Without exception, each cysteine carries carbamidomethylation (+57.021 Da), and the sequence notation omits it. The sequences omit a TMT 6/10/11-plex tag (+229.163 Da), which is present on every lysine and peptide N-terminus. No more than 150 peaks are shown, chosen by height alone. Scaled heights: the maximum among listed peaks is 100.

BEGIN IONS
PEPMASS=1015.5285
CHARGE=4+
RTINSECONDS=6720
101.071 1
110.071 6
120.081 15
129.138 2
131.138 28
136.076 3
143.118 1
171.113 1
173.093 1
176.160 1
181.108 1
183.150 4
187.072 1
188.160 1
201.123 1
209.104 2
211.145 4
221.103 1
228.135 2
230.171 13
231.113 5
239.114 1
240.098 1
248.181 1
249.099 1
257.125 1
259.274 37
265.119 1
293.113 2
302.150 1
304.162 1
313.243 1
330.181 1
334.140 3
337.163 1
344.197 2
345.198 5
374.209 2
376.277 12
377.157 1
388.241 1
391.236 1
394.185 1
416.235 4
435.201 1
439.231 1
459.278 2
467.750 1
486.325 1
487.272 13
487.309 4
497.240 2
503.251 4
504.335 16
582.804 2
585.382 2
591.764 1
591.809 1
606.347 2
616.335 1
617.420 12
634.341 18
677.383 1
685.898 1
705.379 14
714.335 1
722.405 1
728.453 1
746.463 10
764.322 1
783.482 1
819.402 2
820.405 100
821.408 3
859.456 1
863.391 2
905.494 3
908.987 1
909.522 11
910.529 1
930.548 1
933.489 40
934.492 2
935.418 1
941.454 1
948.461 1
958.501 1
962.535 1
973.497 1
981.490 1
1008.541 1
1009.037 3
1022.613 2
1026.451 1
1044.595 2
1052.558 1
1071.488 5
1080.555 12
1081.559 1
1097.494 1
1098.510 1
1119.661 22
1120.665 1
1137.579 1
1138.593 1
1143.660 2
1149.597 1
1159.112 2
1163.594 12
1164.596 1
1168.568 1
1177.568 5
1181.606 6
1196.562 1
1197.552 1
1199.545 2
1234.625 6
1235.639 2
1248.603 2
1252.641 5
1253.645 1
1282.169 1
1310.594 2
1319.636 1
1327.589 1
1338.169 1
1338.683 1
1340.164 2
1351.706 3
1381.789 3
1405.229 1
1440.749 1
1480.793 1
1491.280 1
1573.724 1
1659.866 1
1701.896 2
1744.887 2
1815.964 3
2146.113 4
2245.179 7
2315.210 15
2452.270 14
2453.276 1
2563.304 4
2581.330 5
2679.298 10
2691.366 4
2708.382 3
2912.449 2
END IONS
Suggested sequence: DAAFADIFTAVQQHAVEAERYDYVPLYEIQK, probability 0.99
PTMs: only the fixed ones
Chemical formula: C181[13C]8H282N42[15N]2O55
Calculated monoisotopic mass: 4058.0831 Da
Precursor mass error: +0.4 ppm
Bonds covered: 22 of 30
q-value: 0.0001
Residues the ladder does not order: A15-E17, A18-D22, Y23-V24
Peak assignments: 101.071 = Q immonium, 110.071 = H immonium, 120.081 = F immonium, 129.138 = reporter ion, 131.138 = reporter ion, 136.076 = Y immonium, 143.118 = internal AV-CO, 171.113 = internal AV, 173.093 = internal TA, 181.108 = internal HA-CO, 183.150 = internal PL-CO, 187.072 = internal AD, 209.104 = internal HA, 211.145 = internal PL, 228.135 = internal VQ, 230.171 = intact tag, 257.125 = internal QQ, 265.119 = internal YE-CO, 293.113 = internal YE, 334.140 = internal FAD, 337.163 = internal QHA, 345.198 = b1, 374.209 = internal PLY, 376.277 = y1, 388.241 = a2, 394.185 = internal QQH, 416.235 = b2, 435.201 = internal RYD, 459.278 = a3, 486.325 = y2-H2O, 487.272 = b3, 487.309 = y2-NH3, 503.251 = internal PLYE, 504.335 = y2, 606.347 = a4, 616.335 = b4-H2O, 617.420 = y3, 634.341 = b4, 677.383 = a5, 705.379 = b5, 728.453 = y4-H2O, 746.463 = y4, 820.405 = b6, 821.408 = b6 M+1, 905.494 = a7, 909.522 = y5, 910.529 = y5 M+1, 933.489 = b7, 934.492 = b7 M+1, 1008.541 = y14^2+, 1022.613 = y6, 1052.558 = a8, 1080.555 = b8, 1081.559 = b8 M+1, 1119.661 = y7, 1120.665 = y7 M+1, 1149.597 = y17-NH3^2+, 1163.594 = b9-H2O, 1164.596 = b9-H2O M+1, 1181.606 = b9, 1234.625 = b10-H2O, 1235.639 = b10-H2O M+1, 1252.641 = b10, 1253.645 = b10 M+1, 1351.706 = b11, 1381.789 = y9, 1744.887 = b14, 2315.210 = y17, 2452.270 = y18, 2453.276 = y18 M+1, 2691.366 = y20-NH3, 2708.382 = y20
Probably mixed in: LLEPTFGGVNLEDIAAPNCFIIEER (3+), giving 304.162 = y2, 585.382 = b3, 783.482 = b5, 930.548 = b6, 1044.595 = b8, 1143.660 = b9, 1177.568 = y9, 1248.603 = y10, 1319.636 = y11

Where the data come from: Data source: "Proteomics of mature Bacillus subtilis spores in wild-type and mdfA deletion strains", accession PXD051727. Organism of origin: Bacillus subtilis PY79. Digestion protease: trypsin. The spectra were recorded on Orbitrap Fusion.